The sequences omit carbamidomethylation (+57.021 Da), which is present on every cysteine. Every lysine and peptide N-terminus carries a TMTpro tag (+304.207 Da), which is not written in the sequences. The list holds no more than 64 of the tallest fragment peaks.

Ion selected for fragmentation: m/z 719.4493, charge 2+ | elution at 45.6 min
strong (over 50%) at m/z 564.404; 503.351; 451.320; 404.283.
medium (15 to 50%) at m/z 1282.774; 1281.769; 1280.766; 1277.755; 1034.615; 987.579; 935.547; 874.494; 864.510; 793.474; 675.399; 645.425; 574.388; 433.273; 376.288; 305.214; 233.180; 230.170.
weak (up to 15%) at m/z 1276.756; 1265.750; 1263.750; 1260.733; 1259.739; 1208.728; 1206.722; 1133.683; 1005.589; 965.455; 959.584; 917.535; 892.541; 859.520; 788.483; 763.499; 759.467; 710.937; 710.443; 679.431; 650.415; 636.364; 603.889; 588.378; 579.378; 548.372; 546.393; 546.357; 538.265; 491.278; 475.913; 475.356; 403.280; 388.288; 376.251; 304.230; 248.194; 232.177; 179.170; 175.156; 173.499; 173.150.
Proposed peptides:
#1 VVAANDLK, 99%
Modified residues: only the fixed ones
Molecular formula: C52[13C]14H114N12[15N]4O18
Calculated monoisotopic mass: 1436.8848 Da
Error: -0.5 ppm
Cleavages seen: 7 of 7
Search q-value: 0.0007
Neutral mass: 1436.884 Da
Annotated peaks:
305.214  whole tag
376.288  a1
404.283  b1
451.320  y1
475.356  a2
503.351  b2
546.393  a3
564.404  y2
574.388  b3
645.425  b4
679.431  y3
710.443  p-H2O(2+)
710.937  p-NH3(2+)
759.467  b5
793.474  y4
864.510  y5
874.494  b6
917.535  y6-H2O
935.547  y6
959.584  a7
987.579  b7
1034.615  y7

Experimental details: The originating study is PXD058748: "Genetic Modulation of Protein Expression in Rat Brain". The sample material stems from Rattus norvegicus. Experimental condition: material: whole brain. Peptides were produced with trypsin as the protease. The measurements used Orbitrap Fusion as the mass spectrometer and HCD for fragmentation.